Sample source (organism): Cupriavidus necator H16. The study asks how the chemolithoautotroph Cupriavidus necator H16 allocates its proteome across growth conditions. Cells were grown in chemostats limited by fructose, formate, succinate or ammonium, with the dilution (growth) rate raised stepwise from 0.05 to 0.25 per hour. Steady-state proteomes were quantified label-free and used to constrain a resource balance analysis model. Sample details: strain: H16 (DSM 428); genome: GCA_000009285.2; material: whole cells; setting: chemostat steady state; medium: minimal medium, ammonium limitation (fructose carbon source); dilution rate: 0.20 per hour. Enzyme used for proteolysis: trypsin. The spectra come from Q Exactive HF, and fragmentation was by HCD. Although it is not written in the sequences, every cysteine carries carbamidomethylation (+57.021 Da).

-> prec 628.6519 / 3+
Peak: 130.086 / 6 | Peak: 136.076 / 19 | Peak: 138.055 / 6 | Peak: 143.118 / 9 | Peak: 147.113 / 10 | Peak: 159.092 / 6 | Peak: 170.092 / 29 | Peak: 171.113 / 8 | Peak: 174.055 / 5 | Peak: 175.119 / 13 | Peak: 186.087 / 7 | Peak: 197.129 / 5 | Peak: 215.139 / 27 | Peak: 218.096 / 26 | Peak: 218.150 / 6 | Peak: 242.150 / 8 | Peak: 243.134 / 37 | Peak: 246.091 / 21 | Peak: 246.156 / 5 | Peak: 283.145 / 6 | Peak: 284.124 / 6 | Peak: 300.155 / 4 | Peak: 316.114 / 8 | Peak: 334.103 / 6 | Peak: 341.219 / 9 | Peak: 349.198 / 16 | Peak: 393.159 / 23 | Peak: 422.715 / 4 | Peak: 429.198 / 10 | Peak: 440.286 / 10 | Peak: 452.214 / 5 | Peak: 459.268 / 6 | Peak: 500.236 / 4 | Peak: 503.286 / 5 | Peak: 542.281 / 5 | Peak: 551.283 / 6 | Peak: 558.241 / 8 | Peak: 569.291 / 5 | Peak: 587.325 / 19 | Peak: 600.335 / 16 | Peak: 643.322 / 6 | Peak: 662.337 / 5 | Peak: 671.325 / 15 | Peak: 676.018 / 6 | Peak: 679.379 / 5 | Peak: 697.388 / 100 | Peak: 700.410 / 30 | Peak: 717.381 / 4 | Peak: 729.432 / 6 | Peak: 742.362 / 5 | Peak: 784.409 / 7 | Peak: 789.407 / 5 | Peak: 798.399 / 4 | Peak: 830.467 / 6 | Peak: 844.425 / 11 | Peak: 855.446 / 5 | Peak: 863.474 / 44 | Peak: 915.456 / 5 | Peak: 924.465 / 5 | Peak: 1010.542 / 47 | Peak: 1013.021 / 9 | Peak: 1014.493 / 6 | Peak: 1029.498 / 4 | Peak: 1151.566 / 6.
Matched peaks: 147.11 y1 +K | 503.29 y4 +EQV | 600.34 y5 +P | 697.39 y6 +P | 349.20 y6^2 | 844.43 y7 +M[+15.9949] | 422.72 y7^2 | 915.46 y8 +A | 1029.50 y9 +N | 243.13 b2 +IE | 542.28 b5 +IDA | 671.33 b6 +E | 784.41 b7 +L | 855.45 b8 +A | 130.09 y1-NH3 | 679.38 y6-H2O | 215.14 a2 | 300.16 int IDA | 316.11 int DAE | 429.20 int EIDA | 452.21 int PPEQ | 551.28 int PPEQV
Proposed peptide: IEIDAELANAM[+15.9949]PPEQVK
Estimated confidence: 99%
Matched intensity: 40% | Bonds covered: 11 of 16 | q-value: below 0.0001 | Protein match: NAD-reducing hydrogenase HoxS subunit gamma (hoxU, P22318) | Position in protein: 176-192 | Taxon: Cupriavidus necator | Stretches of unproven order: I1-E2, I3-A5, E14-V16